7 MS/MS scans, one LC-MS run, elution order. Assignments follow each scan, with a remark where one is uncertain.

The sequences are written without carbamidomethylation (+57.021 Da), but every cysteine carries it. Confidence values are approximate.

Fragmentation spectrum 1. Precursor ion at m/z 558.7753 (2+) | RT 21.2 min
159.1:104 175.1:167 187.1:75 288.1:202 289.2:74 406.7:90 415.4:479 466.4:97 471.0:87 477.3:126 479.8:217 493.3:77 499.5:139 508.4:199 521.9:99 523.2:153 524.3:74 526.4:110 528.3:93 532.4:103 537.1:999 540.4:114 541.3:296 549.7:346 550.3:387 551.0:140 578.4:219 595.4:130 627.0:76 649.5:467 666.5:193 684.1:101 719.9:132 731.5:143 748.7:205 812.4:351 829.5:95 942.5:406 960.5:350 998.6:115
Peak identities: [(415.4, "y6++"), (942.5, "b8"), (812.4, "y6-NH3"), (549.7, "precursor-H2O++"), (578.4, "y4-NH3"), (479.8, "y7++"), (288.1, "b3"), (508.4, "y8++"), (666.5, "y5"), (175.1, "y1"), (499.5, "y8-H2O++"), (595.4, "y4"), (477.3, "y3-NH3"), (998.6, "y8-NH3"), (159.1, "b2"), (829.5, "y6")]
Putative peptide: TGEYATYRR
Estimated confidence: 95%
Could also be: none
Precursor error: +0.1 ppm
Neutral mass: 1115.536 Da

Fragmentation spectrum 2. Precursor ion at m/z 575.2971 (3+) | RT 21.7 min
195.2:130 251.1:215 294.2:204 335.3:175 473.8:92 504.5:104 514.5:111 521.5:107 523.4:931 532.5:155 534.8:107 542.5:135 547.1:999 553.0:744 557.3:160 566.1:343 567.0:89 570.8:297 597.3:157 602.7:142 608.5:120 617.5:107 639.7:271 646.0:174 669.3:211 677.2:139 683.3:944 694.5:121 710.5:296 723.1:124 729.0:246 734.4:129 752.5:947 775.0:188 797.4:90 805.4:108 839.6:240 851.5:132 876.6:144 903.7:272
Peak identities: -
Putative peptide: not identified
Neutral mass: 1722.869 Da

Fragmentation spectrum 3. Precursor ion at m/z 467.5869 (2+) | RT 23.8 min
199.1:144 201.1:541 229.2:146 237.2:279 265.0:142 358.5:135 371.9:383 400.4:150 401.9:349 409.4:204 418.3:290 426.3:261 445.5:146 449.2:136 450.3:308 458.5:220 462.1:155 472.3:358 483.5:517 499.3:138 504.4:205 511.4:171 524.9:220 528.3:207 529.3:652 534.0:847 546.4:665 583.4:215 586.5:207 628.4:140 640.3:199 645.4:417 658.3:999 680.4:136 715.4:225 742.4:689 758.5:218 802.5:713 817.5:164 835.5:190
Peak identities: -
Putative peptide: unassigned
Neutral mass: 933.159 Da

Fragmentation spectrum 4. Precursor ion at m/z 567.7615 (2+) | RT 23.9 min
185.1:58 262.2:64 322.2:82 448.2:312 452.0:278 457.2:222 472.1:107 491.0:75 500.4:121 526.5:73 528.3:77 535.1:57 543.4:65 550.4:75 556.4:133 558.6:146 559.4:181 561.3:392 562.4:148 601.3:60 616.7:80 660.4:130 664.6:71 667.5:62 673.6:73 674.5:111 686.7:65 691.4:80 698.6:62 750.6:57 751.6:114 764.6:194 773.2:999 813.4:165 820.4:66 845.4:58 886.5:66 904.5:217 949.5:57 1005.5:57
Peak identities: [(561.3, "y5"), (448.2, "y4"), (457.2, "b4-H2O"), (904.5, "y8"), (562.4, "y5 M+1"), (558.6, "precursor-H2O++"), (556.4, "b5-H2O"), (660.4, "y6"), (886.5, "y8-H2O"), (543.4, "y5-H2O"), (262.2, "y2"), (845.4, "a8"), (1005.5, "y9")]
Putative peptide: ETEDVIGEDK
Estimated confidence: 98%
Could also be: none
Precursor error: -0.3 ppm
Neutral mass: 1133.508 Da

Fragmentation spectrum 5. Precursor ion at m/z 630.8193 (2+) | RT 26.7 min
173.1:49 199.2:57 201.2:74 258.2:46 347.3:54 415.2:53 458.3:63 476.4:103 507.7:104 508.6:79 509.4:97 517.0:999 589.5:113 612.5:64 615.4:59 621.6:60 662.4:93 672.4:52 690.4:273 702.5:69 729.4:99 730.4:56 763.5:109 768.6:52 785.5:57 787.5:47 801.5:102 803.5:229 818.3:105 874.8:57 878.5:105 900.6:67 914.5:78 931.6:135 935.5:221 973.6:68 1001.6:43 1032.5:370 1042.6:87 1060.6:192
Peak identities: [(690.4, "y6"), (803.5, "y7"), (1060.6, "y9"), (931.6, "y8"), (589.5, "y5"), (476.4, "y4"), (1042.6, "y9-H2O"), (201.2, "b2"), (347.3, "y3"), (173.1, "a2"), (258.2, "y2-H2O")]
Putative peptide: AEEQLTIEAEK
Estimated confidence: 99%
Could also be: none
Precursor error: -0.4 ppm
Neutral mass: 1259.624 Da

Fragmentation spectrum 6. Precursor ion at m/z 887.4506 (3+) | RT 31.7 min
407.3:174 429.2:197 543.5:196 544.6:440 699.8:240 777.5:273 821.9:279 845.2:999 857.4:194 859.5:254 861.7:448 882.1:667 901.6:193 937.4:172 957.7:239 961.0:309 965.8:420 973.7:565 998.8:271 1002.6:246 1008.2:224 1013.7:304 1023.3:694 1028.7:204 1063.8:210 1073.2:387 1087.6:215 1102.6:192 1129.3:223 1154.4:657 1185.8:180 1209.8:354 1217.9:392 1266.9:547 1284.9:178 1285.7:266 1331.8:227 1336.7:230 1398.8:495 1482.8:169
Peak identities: [(845.2, "y14++"), (1023.3, "y17++"), (1154.4, "y19++"), (1266.9, "y21++"), (544.6, "y9++"), (965.8, "y16++"), (1217.9, "y20++"), (859.5, "b7"), (1087.6, "y9"), (901.6, "y15++")]
Putative peptide: KPQYVDQIPNQFDGNTRELLER
Estimated confidence: 90%
Could also be: none
Precursor error: -2.0 ppm
Neutral mass: 2659.330 Da

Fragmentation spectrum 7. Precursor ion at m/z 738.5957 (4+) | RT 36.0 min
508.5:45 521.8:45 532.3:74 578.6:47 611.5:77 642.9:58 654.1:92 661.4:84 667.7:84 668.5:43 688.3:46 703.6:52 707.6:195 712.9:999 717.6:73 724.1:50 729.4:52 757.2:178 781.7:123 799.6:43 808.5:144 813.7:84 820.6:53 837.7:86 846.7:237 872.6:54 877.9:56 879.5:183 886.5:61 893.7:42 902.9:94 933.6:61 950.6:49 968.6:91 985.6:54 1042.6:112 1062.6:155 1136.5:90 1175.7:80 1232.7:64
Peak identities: -
Putative peptide: unidentified
Neutral mass: 2950.354 Da

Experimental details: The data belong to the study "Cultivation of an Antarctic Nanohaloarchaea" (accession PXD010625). Sample conditions: run type: fraction series; organism: Candidatus Nanohaloarchaeum antarcticus with Halorubrum lacusprofundi (enrichment co-culture); material: cells (whole cell protein extract); extract: SDS-PAGE gel slice, in-gel trypsin digest; fraction: gel slice 52-95 kDa. Enzymatic digestion was performed using trypsin. MS instrument: Orbitrap Fusion Lumos. MS2 resolution: low (0.5 m/z tolerance).